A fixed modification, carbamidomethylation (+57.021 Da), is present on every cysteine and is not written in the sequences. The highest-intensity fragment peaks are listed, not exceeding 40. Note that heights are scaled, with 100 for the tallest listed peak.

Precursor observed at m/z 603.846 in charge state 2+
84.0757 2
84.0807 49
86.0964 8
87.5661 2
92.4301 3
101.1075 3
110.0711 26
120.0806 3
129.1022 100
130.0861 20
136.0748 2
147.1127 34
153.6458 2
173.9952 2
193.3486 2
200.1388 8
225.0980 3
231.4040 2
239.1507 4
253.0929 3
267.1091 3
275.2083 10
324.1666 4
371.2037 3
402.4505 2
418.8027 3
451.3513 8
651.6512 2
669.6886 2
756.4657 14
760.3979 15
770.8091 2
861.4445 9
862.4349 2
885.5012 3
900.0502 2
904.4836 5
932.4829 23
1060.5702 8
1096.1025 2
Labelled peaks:
y(1)-18: 129.1022
Imm-K-17: 84.0807
y(1): 147.1127
b(8): 932.4829
y(1)-17: 130.0861
b(6): 760.3979
y(2): 275.2083
b(7): 861.4445
b(9): 1060.5702
Imm-L/I: 86.0964
a(8): 904.4836
b(2)-17: 239.1507
Imm-F: 120.0806
Imm-K: 101.1075
b(3): 371.2037
Interpretation: VRDLFETAKK
How sure: confident, 98%
Alternatives: none
Elemental formula: C54H91N15O16
Monoisotopic mass: 1205.6768 Da
Intensity explained: 73%
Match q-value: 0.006
Species: Helicobacter pylori
Observed mass: 1205.677 Da
Order taken from the database: V1-D3, L4-E6

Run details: Sample details: organism: Helicobacter pylori. Peptides were produced with trypsin as the protease.